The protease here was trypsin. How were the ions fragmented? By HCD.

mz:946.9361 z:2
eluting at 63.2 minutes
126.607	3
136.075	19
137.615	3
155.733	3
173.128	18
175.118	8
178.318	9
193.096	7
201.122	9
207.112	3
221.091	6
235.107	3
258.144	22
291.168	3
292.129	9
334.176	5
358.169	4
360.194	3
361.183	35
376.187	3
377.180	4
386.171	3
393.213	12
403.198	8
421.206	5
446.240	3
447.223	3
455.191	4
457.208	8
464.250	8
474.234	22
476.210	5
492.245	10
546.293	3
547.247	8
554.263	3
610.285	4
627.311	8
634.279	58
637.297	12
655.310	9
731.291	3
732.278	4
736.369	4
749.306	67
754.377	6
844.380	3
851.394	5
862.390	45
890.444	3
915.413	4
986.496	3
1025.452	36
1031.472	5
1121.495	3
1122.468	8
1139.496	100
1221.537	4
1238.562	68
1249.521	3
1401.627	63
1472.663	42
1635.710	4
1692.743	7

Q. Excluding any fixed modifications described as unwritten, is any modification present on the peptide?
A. Yes. Modification entry: deamidation on N11.

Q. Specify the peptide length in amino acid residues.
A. It contains 17 residues.

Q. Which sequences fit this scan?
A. SLGYAYVNYLN[+0.9840]SADGER, probability 99%

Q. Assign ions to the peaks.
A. 136.075 (immonium Y); 173.128 (a2+); 175.118 (y1+); 193.096 (int(GY-CO)); 201.122 (b2+); 207.112 (int(YA-CO)); 221.091 (int(GY)); 235.107 (int(YA)); 258.144 (b3+); 292.129 (int(GYA)); 334.176 (int(LGY)); 361.183 (y3+); 377.180 (int(YVN)); 393.213 (a4+); 403.198 (b4-H2O+); 421.206 (b4+); 455.191 (int(GYAY)); 464.250 (a5+); 474.234 (b5-H2O+); 476.210 (y4+); 492.245 (b5+); 547.247 (y5+); 627.311 (a6+); 634.279 (y6+); 637.297 (b6-H2O+); 655.310 (b6+); 731.291 (y7-H2O+); 732.278 (y7-NH3+); 736.369 (b7-H2O+); 749.306 (y7+); 754.377 (b7+); 844.380 (y8-H2O+); 851.394 (b8-NH3+); 862.390 (y8+); 1025.452 (y9+); 1122.468 (y10-NH3+); 1139.496 (y10+); 1221.537 (y11-NH3+); 1238.562 (y11+); 1401.627 (y12+); 1472.663 (y13+); 1692.743 (y15+)